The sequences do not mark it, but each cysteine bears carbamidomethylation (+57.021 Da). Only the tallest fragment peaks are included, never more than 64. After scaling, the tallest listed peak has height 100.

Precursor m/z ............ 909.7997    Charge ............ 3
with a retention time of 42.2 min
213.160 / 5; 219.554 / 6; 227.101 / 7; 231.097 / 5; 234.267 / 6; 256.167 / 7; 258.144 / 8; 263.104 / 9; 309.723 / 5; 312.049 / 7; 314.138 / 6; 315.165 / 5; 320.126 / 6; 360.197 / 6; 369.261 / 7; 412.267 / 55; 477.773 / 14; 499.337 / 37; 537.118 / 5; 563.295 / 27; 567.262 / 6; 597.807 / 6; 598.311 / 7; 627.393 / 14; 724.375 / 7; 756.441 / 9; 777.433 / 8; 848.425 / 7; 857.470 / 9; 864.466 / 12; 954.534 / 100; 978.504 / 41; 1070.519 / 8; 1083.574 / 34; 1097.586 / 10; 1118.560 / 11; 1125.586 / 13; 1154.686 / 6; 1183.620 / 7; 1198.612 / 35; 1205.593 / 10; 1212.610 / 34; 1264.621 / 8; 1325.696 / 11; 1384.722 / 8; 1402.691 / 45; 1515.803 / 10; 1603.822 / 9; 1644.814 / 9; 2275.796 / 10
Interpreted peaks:
* 954.534 = y8
* 412.267 = b3
* 1402.691 = y12
* 978.504 = b10
* 499.337 = y4
* 1198.612 = y10
* 1083.574 = y9
* 1212.610 = b12
* 563.295 = b11^2+
* 477.773 = y8^2+
* 627.393 = y5
* 1125.586 = b11
* 864.466 = b9
* 1325.696 = b13
* 1097.586 = a11
* 1515.803 = y13
* 263.104 = internal FD
* 756.441 = y6
* 857.470 = y7
* 1644.814 = b16
* 777.433 = b8
* 258.144 = internal SLG
* 256.167 = b2
* 598.311 = b12-18^2+ isotope
* 227.101 = internal EP
* 320.126 = internal GFD
* 597.807 = b12-18^2+
* 231.097 = internal TE
Hits:
#1 (carb)-VLRPPGGGSNFSLGFDEPTEQPVRK (very strong, 99%)
Molecular formula: C120H187N35O38 | Calculated mass: 2726.3776 Da | Precursor error: -0.1 ppm | Protein: Jupiter microtubule associated homolog 1 (JPT1, Q9UK76) | Taxon: Homo sapiens | Measured neutral mass: 2726.377 Da | Residues the ladder does not order: V1-L2, P4-G8, G14-F15, P22-K25

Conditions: In terms of species, the sample is from Homo sapiens. Digestion protease: trypsin. Fragmentation was done with HCD.